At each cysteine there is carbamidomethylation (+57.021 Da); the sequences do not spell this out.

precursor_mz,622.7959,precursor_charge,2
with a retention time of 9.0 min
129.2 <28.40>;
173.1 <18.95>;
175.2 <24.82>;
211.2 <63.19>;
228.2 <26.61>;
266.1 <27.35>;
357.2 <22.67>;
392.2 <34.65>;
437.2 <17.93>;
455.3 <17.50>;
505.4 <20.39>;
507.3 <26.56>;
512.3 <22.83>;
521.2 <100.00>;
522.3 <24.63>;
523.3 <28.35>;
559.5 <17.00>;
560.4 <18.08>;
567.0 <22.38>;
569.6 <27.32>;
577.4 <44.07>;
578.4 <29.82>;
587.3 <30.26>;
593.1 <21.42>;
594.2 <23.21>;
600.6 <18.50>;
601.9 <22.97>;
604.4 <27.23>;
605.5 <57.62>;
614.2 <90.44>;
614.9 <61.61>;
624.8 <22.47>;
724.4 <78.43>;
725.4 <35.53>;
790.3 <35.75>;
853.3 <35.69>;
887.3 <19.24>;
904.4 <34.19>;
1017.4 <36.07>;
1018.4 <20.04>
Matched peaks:
ion	m/z
y1	175.2
b2-NH3	211.2
b2	228.2
y3	392.2
b4-H2O	437.2
b4	455.3
b9++	507.3
b5	512.3
y4	521.2
y4 iso1	522.3
y10++	587.3
parent-H2O++	614.2
b7	724.4
b7 iso1	725.4
y7	790.3
b8	853.3
y8-NH3	887.3
y8	904.4
y9	1017.4
y9 iso1	1018.4
Best hit: ARINGPDECGR - almost certain, 99%
Matched intensity: 58%
Cleavages seen: 9 of 10
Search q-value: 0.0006

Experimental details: The origin of the sample is Sus scrofa domesticus. Recorded for this sample: strain: Duroc; material: seminal plasma extracellular vesicles; method: nano-LC C18, Orbitrap Fusion Lumos, positive mode, data-dependent acquisition. Proteins were digested with trypsin. The spectra were recorded with HCD fragmentation. Fragments were measured at unit resolution, so match them within 0.5 m/z.